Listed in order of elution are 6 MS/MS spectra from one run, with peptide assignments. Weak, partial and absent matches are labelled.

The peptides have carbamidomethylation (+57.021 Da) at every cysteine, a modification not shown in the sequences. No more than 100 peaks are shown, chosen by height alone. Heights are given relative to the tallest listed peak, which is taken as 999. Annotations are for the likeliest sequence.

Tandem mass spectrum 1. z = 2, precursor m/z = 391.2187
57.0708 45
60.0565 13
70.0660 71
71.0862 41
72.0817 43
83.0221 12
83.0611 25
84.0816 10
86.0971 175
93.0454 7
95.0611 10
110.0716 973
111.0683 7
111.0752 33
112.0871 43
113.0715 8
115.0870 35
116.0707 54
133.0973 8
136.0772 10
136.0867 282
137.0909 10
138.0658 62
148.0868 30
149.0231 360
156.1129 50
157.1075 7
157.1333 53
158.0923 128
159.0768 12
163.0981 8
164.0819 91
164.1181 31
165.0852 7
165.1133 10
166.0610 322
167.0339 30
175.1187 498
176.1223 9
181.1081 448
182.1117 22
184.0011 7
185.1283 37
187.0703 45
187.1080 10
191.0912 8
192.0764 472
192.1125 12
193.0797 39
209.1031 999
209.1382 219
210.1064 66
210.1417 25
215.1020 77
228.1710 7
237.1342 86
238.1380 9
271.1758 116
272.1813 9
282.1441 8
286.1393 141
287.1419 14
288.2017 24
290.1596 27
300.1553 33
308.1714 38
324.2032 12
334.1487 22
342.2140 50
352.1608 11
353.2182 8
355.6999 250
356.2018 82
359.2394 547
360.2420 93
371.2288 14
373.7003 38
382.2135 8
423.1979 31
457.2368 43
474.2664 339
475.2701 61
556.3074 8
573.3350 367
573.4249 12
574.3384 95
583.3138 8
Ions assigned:
| m/z | ion |
|---|---|
| 175.1187 | y1 +R |
| 288.2017 | y2 +L |
| 359.2394 | y3 +A |
| 474.2664 | y4 +D |
| 573.3350 | y5 +V |
| 355.6999 | y6(2+) +H |
| 209.1031 | b2 +AH |
| 308.1714 | b3 +V |
| 423.1979 | b4 +D |
| 157.1075 | y1-H2O |
| 158.0923 | y1-NH3 |
| 271.1758 | y2-NH3 |
| 342.2140 | y3-NH3 |
| 457.2368 | y4-NH3 |
| 556.3074 | y5-NH3 |
| 191.0912 | b2-H2O |
| 290.1596 | b3-H2O |
| 181.1081 | a2 |
| 382.2135 | p-H2O(2+) |
| 157.1333 | AL-CO internal |
| 159.0768 | DA-CO internal |
| 185.1283 | AL internal |
| 187.0703 | DA internal |
| 187.1080 | VD-CO internal |
| 209.1382 | HV-CO internal |
| 215.1020 | VD internal |
| 237.1342 | HV internal |
| 286.1393 | VDA internal |
| 300.1553 | DAL internal |
| 352.1608 | HVD internal |
| 72.0817 | imm(V) |
| 86.0971 | imm(L/I) |
| 110.0716 | imm(H) |
| 112.0871 | imm(R-NH3) |
| 111.0752 | imm(H)+i |
| 176.1223 | y1+i |
| 182.1117 | a2+i |
| 210.1064 | b2+i |
| 210.1417 | HV-CO internal+i |
| 238.1380 | HV internal+i |
| 272.1813 | y2-NH3+i |
| 287.1419 | VDA internal+i |
| 356.2018 | y6(2+)+i |
| 360.2420 | y3+i |
| 475.2701 | y4+i |
| 574.3384 | y5+i |
Possible peptides:
* AHVDALR: very high, 99%
Elemental formula: C33H56N12O10
Calculated mass: 780.4242 Da
Error: -1.8 ppm
Order not fixed by the main ion series: none

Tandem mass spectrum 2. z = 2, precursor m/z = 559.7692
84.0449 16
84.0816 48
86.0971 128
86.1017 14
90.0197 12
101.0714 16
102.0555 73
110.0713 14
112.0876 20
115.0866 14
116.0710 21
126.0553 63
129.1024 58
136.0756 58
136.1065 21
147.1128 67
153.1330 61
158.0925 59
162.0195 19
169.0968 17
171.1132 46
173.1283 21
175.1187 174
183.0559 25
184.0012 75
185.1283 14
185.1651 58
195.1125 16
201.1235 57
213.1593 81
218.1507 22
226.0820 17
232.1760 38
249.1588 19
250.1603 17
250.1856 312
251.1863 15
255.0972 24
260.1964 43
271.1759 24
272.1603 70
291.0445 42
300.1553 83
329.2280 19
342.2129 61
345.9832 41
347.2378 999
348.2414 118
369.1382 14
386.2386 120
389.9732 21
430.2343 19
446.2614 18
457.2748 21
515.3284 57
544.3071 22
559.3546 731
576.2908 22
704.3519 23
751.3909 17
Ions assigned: nothing assigned
Possible peptides: no confident match

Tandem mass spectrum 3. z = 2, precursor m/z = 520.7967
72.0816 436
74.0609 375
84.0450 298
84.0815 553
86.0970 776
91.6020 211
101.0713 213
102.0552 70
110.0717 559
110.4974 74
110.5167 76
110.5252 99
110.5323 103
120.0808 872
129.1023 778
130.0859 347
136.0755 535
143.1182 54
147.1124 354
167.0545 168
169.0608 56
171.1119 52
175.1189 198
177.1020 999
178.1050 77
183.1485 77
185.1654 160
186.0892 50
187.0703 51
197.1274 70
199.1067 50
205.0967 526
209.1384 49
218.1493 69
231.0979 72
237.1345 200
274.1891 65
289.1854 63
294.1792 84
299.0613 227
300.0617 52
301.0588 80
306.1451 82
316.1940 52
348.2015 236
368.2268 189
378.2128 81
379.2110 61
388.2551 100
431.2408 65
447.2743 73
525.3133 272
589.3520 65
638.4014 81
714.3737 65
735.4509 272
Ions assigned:
| m/z | ion |
|---|---|
| 147.1124 | y1 +K |
| 218.1493 | y2 +A |
| 289.1854 | y3 +A |
| 388.2551 | y4 +V |
| 525.3133 | y5 +H |
| 638.4014 | y6 +L |
| 735.4509 | y7 +P |
| 368.2268 | y7(2+) |
| 205.0967 | b2 +GF |
| 306.1451 | b3 +T |
| 129.1023 | y1-H2O |
| 130.0859 | y1-NH3 |
| 177.1020 | a2 |
| 143.1182 | VA-CO internal |
| 171.1119 | VA internal |
| 199.1067 | TP internal |
| 209.1384 | HV-CO internal |
| 237.1345 | HV internal |
| 348.2015 | PLH internal |
| 379.2110 | HVAA internal |
| 72.0816 | imm(V) |
| 74.0609 | imm(T) |
| 84.0815 | imm(K-NH3) |
| 86.0970 | imm(L/I) |
| 110.0717 | imm(H) |
| 120.0808 | imm(F) |
| 178.1050 | a2+i |
Possible peptides:
* GFTPLHVAAK: very high, 99%
Elemental formula: C49H77N13O12
Calculated mass: 1039.5815 Da
Error: -2.5 ppm
Order not fixed by the main ion series: G1-F2

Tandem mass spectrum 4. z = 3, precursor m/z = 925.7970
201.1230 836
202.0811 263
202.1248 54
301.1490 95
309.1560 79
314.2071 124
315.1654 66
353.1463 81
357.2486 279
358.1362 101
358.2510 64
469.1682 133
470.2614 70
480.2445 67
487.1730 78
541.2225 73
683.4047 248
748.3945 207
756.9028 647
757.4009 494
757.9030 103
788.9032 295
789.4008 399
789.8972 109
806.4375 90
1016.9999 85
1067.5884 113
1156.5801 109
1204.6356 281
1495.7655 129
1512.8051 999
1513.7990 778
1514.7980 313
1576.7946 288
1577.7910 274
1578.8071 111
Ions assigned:
| m/z | ion |
|---|---|
| 357.2486 | y3 +PLK |
| 683.4047 | y6 +PTQ |
| 1067.5884 | y9 +NNR |
| 1576.7946 | y13 |
| 788.9032 | y13(2+) |
| 1016.9999 | y18(2+) |
| 201.1230 | b2 +SL |
| 314.2071 | b3 +L |
| 1512.8051 | y13-CH4SO |
| 756.9028 | y13-CH4SO(2+) |
| 202.0811 | SN internal |
| 301.1490 | SNV internal |
| 315.1654 | LSN internal |
| 358.1362 | GDNA internal |
| 202.1248 | b2+i |
| 358.2510 | y3+i |
| 757.4009 | y13-CH4SO(2+)+i |
| 757.9030 | y13-CH4SO(2+)+2i |
| 789.4008 | y13(2+)+i |
| 789.8972 | y13(2+)+2i |
| 1513.7990 | y13-CH4SO+i |
| 1514.7980 | y13-CH4SO+2i |
| 1577.7910 | y13+i |
| 1578.8071 | y13+2i |
Possible peptides:
* SLLSNVEGDNAVPM(ox)QHNNRPTQPLK: high, 90%
Elemental formula: C116H191N37O40S
Calculated mass: 2774.3770 Da
Error: -2.8 ppm
Order not fixed by the main ion series: S1-L2, S4-E7, G8-V12, P13-H16, N17-R19, P20-Q22, P23-K25

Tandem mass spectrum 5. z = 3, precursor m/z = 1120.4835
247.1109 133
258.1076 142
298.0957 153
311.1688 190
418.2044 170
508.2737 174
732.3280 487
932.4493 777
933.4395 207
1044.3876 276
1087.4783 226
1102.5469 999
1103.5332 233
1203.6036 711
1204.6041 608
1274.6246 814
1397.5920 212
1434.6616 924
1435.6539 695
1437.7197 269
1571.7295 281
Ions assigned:
| m/z | ion |
|---|---|
| 418.2044 | y3 +QDR |
| 732.3280 | y6 +ANE |
| 932.4493 | y8 +SL |
| 1102.5469 | y10 +GI |
| 1203.6036 | y11 +T |
| 1274.6246 | y12 +A |
| 1434.6616 | y13 +C |
| 1571.7295 | y14 +H |
| 247.1109 | b2 +M(ox)V |
| 311.1688 | b3-CH4SO |
| 258.1076 | QE internal |
| 298.0957 | CH internal |
| 1204.6041 | y11+i |
| 1435.6539 | y13+i |
Possible peptides:
* M(ox)VQEQCCHSQLEELHCATGISLANEQDR: high, 90%
Elemental formula: C133H215N43O51S4
Calculated mass: 3358.4435 Da
Error: -4.4 ppm
Order not fixed by the main ion series: M1-V2, Q3-L14, G19-I20, S21-L22, A23-E25, Q26-R28

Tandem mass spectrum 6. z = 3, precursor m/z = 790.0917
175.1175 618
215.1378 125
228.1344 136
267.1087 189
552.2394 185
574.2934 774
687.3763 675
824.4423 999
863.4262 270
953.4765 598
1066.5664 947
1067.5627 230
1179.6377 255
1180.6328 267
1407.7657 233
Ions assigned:
| m/z | ion |
|---|---|
| 175.1175 | y1 +R |
| 574.2934 | y5 |
| 687.3763 | y6 +I |
| 824.4423 | y7 +H |
| 953.4765 | y8 +E |
| 1066.5664 | y9 +I |
| 1179.6377 | y10 +L |
| 863.4262 | b8 |
| 228.1344 | VQ internal |
| 267.1087 | EH internal |
| 1067.5627 | y9+i |
| 1180.6328 | y10+i |
Possible peptides:
* KFDVNTSAVQVLIEHIGNLDR: high, 90%
Elemental formula: C104H170N30O33
Calculated mass: 2367.2547 Da
Error: -0.6 ppm
Order not fixed by the main ion series: K1-A8, V9-V11, G17-D20

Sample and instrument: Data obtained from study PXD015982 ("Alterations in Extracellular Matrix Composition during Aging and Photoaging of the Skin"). Species: Homo sapiens. Cryo-milled skin was extracted step-wise into a cellular fraction (NaCl/CHAPS), a soluble ECM fraction (chaotrope) and an insoluble ECM fraction (CNBr digest). Each fraction was digested by FASP with trypsin and analysed by nanoLC C18 120-min gradient on an LTQ Orbitrap Velos with top-20 CID. Sample conditions: material: skin, forearm (sun-exposed); extract: cellular fraction (NaCl/CHAPS). Protease used: trypsin. Spectra were acquired on LTQ Orbitrap Velos.